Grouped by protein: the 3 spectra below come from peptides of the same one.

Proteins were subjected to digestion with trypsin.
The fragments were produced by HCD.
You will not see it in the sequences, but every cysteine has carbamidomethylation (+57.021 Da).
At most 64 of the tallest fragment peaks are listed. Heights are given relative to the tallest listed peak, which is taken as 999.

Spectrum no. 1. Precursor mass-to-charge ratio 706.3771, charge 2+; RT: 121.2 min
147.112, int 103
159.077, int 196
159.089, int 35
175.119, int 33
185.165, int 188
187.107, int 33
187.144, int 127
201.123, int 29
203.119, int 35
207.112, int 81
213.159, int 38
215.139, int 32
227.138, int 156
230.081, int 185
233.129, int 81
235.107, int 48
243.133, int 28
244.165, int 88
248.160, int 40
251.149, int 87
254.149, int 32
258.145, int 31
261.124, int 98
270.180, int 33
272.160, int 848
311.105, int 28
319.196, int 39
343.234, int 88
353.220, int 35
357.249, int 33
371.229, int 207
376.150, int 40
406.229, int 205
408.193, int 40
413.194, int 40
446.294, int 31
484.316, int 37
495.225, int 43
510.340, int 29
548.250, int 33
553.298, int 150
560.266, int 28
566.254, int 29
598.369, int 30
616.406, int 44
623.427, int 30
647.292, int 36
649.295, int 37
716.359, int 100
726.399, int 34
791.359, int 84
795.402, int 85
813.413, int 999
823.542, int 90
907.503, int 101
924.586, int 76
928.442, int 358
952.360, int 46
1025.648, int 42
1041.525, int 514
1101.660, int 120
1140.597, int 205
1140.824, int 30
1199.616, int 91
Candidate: TGLVLDPYFSATK, very strong, 99%
Marked peaks:
813.413  y7
272.160  b3
1041.525  y9
928.442  y8
371.229  b4
406.229  y4
1140.597  y10
159.077  b2
185.165  int. LV-CO
553.298  y5
147.112  y1
716.359  y6
261.124  int. PY
244.165  a3
343.234  a4
795.402  y7-H2O
233.129  int. PY-CO
207.112  int. FS-CO
235.107  int. FS
495.225  int. PYFS
408.193  int. PYF
248.160  y2
376.150  int. DPY
319.196  y3
213.159  int. LV
484.316  b5
353.220  b4-H2O
270.180  int. GLV
254.149  b3-H2O

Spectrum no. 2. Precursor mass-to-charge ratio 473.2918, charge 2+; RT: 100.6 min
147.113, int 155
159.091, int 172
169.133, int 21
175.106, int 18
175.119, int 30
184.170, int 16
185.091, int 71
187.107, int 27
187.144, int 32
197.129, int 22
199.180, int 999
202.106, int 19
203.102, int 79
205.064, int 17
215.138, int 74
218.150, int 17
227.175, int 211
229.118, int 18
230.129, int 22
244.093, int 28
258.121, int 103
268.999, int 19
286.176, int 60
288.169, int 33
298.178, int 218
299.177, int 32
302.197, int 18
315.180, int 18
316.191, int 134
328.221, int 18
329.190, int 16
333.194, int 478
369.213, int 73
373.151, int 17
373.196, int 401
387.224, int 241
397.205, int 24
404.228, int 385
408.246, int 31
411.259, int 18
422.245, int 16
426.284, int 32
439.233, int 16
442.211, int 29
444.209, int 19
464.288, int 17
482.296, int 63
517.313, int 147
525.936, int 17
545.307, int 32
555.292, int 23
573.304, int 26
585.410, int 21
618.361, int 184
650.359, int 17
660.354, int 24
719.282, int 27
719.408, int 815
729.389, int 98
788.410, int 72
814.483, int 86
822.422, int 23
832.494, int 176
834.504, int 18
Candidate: LLTTIAWK, very strong, 99%
Marked peaks:
199.180  a2
719.408  y6
333.194  y2
404.228  y3
387.224  int. TTIA
227.175  b2
618.361  y5
832.494  y7
159.091  immonium W
147.113  y1
517.313  y4
258.121  int. AW
814.483  y7-H2O
203.102  int. TT
215.138  int. LT
185.091  int. TT-H2O
286.176  int. TIA
187.144  int. LT-CO
197.129  int. LT-H2O
230.129  int. AW-CO
411.259  b4-H2O
175.106  int. TT-CO
315.180  y2-H2O
328.221  b3
464.288  prec-H2O++

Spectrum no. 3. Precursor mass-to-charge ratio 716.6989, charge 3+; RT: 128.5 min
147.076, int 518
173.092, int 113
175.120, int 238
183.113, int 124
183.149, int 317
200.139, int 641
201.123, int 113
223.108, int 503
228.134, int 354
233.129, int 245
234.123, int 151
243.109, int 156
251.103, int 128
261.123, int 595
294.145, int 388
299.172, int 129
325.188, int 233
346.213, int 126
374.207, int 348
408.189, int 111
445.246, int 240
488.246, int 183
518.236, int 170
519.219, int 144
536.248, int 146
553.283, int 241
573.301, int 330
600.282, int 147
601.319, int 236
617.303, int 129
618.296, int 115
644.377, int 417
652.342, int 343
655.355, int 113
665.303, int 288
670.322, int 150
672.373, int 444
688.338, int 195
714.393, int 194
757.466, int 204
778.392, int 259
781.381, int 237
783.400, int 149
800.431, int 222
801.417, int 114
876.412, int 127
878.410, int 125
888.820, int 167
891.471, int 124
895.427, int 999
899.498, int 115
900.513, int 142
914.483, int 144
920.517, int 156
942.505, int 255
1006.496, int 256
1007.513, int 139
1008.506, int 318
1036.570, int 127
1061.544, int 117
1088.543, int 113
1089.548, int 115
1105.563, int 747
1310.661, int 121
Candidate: ATLEAMALQNVDILNTM[+15.9949]QR, very strong, 99%
Marked peaks:
1105.563  y9
665.303  y5
778.392  y6
1006.496  y8
942.505  y8-CH4SO
553.283  y9++
175.120  y1
688.338  b7
714.393  y6-CH4SO
670.322  b7-H2O
783.400  b8-H2O
617.303  b6
891.471  y7
1089.548  y9-NH3 M+1
801.417  b8
1088.543  y9-NH3
173.092  b2

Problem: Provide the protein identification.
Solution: Glycerol kinase (glpK, Q6MJQ2, Bdellovibrio bacteriovorus).

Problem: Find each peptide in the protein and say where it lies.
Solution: TGLVLDPYFSATK (129-141), LLTTIAWK (287-294), ATLEAMALQNVDILNTMQR (381-399).

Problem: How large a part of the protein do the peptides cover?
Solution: The peptides include 40 of the 495 residues of the protein (8%).